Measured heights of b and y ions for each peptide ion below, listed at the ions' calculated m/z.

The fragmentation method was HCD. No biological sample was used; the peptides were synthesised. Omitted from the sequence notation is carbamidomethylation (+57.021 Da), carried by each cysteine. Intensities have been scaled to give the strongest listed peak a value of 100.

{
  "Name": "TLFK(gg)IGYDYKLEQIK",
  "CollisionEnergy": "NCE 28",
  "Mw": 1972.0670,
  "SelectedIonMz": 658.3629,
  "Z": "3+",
  "mz_array": [879.975, 685.372, 215.139, 806.441, 628.830, 461.274, 630.382, 1256.652, 147.113, 604.345, 1369.736, 717.429, 758.477, 921.540, 362.207, 517.298, 600.319, 260.197, 379.742, 518.787, 936.517, 937.514, 1036.567, 1052.541, 388.255, 857.446, 1199.631, 774.451, 793.417],
  "intensity_array": [100, 40, 37, 33, 30, 25, 16, 9, 6, 6, 6, 5, 5, 5, 4, 4, 4, 3, 3, 3, 3, 3, 3, 3, 2, 2, 2, 1, 1],
  "ann": ["y13(2+)", "y11(2+)", "b2", "y12(2+)", "y10(2+)", "y7(2+)", "y5", "y10", "y1", "b4", "y11", "b5", "y6", "y7", "b3", "y4", "y9(2+)", "y2", "y6(2+)", "y8(2+)", "y14(2+)", "b7", "y8", "b8", "y3", "b13(2+)", "y9", "b6", "b12(2+)"]
}

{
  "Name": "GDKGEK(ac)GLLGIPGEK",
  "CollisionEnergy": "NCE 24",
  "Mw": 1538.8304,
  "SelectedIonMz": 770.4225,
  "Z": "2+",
  "mz_array": [430.230, 1110.615, 684.398, 883.525, 1239.694, 600.335, 940.510, 657.320, 1053.630, 713.419, 487.215, 827.426, 147.113, 997.531, 333.177, 1393.732, 697.370],
  "intensity_array": [100, 74, 31, 19, 18, 17, 15, 14, 13, 10, 7, 7, 4, 4, 3, 3, 2],
  "ann": ["y4", "b11", "y13(2+)", "y9", "y12", "y6", "b9", "b6", "y10", "y7", "b5", "b8", "y1", "b10", "y3", "b14", "b14(2+)"]
}

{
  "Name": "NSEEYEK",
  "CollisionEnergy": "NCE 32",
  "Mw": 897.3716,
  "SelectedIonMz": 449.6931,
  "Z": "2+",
  "mz_array": [147.113, 568.261, 439.219, 784.336, 697.304, 276.155, 202.082],
  "intensity_array": [100, 49, 33, 32, 26, 21, 12],
  "ann": ["y1", "y4", "y3", "y6", "y5", "y2", "b2"]
}

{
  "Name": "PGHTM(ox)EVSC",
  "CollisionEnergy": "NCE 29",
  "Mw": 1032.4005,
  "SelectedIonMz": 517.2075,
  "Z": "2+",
  "mz_array": [266.081, 179.048, 768.334, 669.266, 855.367, 335.137, 292.140, 384.671, 428.187, 540.224, 365.149, 393.188],
  "intensity_array": [100, 99, 39, 37, 27, 18, 10, 8, 8, 8, 6, 4],
  "ann": ["y2", "y1", "b7", "b6", "b8", "b6(2+)", "b3", "b7(2+)", "b8(2+)", "b5", "y3", "b4"]
}

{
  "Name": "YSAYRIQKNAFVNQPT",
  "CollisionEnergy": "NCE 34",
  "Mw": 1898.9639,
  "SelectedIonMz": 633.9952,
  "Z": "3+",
  "mz_array": [217.118, 882.447, 251.103, 641.304, 120.066, 778.404, 562.796, 598.315, 754.388, 1010.542, 671.849, 842.434, 1195.622, 322.140, 708.391, 721.383, 1124.585, 1342.690],
  "intensity_array": [100, 13, 9, 8, 5, 5, 4, 4, 4, 4, 3, 3, 3, 2, 2, 2, 2, 1],
  "ann": ["y2", "b7", "b2", "b5", "y1", "b13(2+)", "b9(2+)", "b10(2+)", "b6", "b8", "b11(2+)", "b14(2+)", "b10", "b3", "y12(2+)", "b12(2+)", "b9", "b11"]
}

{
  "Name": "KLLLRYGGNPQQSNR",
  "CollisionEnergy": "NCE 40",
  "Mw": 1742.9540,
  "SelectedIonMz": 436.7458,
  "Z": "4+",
  "mz_array": [504.252, 376.194, 175.119, 508.306, 632.311, 451.285, 289.162, 1015.605, 365.186, 242.186, 901.562, 355.270, 426.210, 624.456, 422.774, 468.354, 556.832],
  "intensity_array": [100, 64, 39, 30, 16, 14, 12, 11, 9, 7, 6, 3, 3, 3, 2, 2, 2],
  "ann": ["y4", "y3", "y1", "b9(2+)", "y5", "b8(2+)", "y2", "b9", "y6(2+)", "b2", "b8", "b3", "y11(3+)", "b5", "b7(2+)", "b4", "b10(2+)"]
}

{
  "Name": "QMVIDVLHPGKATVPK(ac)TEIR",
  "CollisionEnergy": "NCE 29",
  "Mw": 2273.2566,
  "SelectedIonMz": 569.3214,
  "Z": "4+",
  "mz_array": [785.452, 393.229, 669.891, 639.370, 601.676, 288.203, 518.293, 688.399, 738.420, 672.393, 902.010, 563.333, 442.764, 492.616, 260.106, 958.552, 175.119, 985.568, 359.175, 794.962, 844.496, 1056.605, 417.246, 493.287],
  "intensity_array": [100, 94, 36, 22, 20, 17, 17, 11, 11, 8, 8, 7, 6, 6, 5, 5, 4, 4, 3, 2, 2, 2, 1, 1],
  "ann": ["y6", "y6(2+)", "y12(2+)", "y17(3+)", "y16(3+)", "y2", "y4", "y5", "y13(2+)", "y18(3+)", "y16(2+)", "y15(3+)", "y7(2+)", "y13(3+)", "b2", "y17(2+)", "y1", "y8", "b3", "y14(2+)", "y15(2+)", "y9", "y3", "y8(2+)"]
}

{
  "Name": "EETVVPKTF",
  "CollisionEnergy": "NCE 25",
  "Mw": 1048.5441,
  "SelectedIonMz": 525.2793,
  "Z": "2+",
  "mz_array": [492.282, 591.350, 791.466, 259.092, 690.419, 459.209, 360.140, 166.086, 267.134, 396.237, 558.277, 884.472],
  "intensity_array": [100, 57, 22, 15, 11, 7, 6, 5, 4, 4, 3, 2],
  "ann": ["y4", "y5", "y7", "b2", "y6", "b4", "b3", "y1", "y2", "y7(2+)", "b5", "b8"]
}

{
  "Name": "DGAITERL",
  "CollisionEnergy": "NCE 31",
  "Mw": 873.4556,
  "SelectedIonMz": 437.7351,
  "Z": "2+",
  "mz_array": [518.293, 631.377, 173.056, 244.093, 702.414, 132.102, 417.246, 288.203, 316.192],
  "intensity_array": [100, 55, 51, 32, 10, 9, 9, 7, 2],
  "ann": ["y4", "y5", "b2", "b3", "y6", "y1", "y3", "y2", "y5(2+)"]
}

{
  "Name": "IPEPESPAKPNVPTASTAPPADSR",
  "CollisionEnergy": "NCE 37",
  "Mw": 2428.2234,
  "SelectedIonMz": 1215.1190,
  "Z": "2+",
  "mz_array": [262.151, 1480.739, 1170.575, 642.321, 340.187, 949.499, 211.144, 653.314, 713.358, 1045.529, 821.404, 1776.924, 175.119, 901.437, 545.268, 566.282, 1046.552, 1269.643, 1608.834, 804.921, 814.405, 932.482, 1158.577, 377.178, 888.966, 972.474, 1073.522, 1259.663, 1383.686, 437.239, 750.367, 840.439, 1160.595, 1679.871, 1863.956, 740.873, 1787.917],
  "intensity_array": [100, 84, 58, 50, 14, 13, 11, 11, 10, 10, 9, 9, 8, 8, 7, 6, 6, 6, 6, 5, 5, 5, 5, 4, 4, 4, 4, 4, 3, 2, 2, 2, 2, 2, 2, 1, 1],
  "ann": ["y2", "y15", "y12", "y6", "b3", "b9", "b2", "b6", "y7", "y21(2+)", "b8", "y18", "y1", "y9", "y5", "b5", "b10", "y13", "y16", "y16(2+)", "y8", "y19(2+)", "y23(2+)", "y3", "y18(2+)", "y10", "y11", "b12", "y14", "b4", "b7", "y17(2+)", "b11", "y17", "y19", "y15(2+)", "b18"]
}